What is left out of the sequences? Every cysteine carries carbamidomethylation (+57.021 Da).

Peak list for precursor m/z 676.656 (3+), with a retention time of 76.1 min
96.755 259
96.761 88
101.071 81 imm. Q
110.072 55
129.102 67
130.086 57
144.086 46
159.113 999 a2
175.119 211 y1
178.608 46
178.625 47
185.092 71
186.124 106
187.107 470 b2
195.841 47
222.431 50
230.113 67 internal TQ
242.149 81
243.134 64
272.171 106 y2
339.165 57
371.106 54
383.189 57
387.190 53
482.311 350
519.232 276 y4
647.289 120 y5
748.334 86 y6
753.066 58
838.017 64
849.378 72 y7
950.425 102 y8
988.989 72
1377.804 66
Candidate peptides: {"SVTSTPTTTTTTTTQSCPR": "90%"}
PTMs: only the fixed ones
Calculated monoisotopic mass: 2026.9477 Da
Matched intensity: 57%

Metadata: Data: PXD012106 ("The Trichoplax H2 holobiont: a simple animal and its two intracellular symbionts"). Sample: Trichoplax sp. H2. Conditions of this sample: material: whole animals. Peptides were generated by digestion with trypsin. Instrument and fragmentation method: Q Exactive, HCD.